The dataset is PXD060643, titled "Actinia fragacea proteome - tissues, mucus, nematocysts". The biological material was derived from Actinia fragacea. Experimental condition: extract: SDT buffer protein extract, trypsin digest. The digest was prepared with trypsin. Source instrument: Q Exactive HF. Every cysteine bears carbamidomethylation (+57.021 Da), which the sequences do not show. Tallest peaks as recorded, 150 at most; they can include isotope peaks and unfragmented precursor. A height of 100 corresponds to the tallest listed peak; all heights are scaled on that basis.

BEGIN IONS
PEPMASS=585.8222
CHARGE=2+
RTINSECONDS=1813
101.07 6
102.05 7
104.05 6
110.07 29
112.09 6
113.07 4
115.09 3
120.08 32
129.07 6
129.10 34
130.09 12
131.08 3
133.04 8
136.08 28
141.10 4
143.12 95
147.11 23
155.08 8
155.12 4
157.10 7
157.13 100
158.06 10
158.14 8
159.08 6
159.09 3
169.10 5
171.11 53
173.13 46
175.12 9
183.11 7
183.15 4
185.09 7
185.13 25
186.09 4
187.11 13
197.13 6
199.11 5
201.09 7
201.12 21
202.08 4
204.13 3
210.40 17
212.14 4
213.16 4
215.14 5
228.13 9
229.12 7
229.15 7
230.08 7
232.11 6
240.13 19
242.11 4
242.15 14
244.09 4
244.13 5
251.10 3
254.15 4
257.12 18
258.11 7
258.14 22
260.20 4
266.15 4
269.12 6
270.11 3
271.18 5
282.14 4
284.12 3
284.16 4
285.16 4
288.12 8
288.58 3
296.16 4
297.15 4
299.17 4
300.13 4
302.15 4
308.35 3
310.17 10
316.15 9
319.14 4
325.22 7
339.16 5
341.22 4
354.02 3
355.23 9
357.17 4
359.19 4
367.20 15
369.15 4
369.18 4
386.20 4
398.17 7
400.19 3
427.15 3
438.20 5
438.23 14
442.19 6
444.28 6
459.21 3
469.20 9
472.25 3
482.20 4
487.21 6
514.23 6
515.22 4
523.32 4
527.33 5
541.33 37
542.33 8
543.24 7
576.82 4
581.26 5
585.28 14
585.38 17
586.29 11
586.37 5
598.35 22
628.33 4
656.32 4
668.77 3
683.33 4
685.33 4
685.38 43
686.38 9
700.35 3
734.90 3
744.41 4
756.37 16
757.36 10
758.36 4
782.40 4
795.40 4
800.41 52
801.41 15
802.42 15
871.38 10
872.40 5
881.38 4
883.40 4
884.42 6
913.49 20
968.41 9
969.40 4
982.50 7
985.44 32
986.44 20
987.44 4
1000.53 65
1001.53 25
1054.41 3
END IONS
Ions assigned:
129.10,y1-H2O
130.09,y1-NH3
143.12,a2
147.11,y1
171.11,b2
229.15,y2-NH3
240.13,b3-H2O
242.11,internal SGP
258.14,b3
296.16,internal PPT
316.15,internal SLD
339.16,internal SGPP
444.28,y4
523.32,y5-H2O
541.33,y5
542.33,y5 isotope
576.82,precursor-H2O(2+)
598.35,y6
685.38,y7
686.38,y7 isotope
782.40,y8-H2O
800.41,y8
801.41,y8 isotope
913.49,y9
1000.53,y10
1001.53,y10 isotope
Peptide candidates:
1. AVSLDSGPPTVK (99%)
PTMs: none
Molecular formula: C51H87N13O18
Monoisotopic mass: 1169.6292 Da
Precursor error: +0.5 ppm
Matched intensity: 37%
Backbone bonds with an ion: 8 of 11
Precursor neutral mass: 1169.630 Da
Stretches of unproven order: A1-V2, P9-V11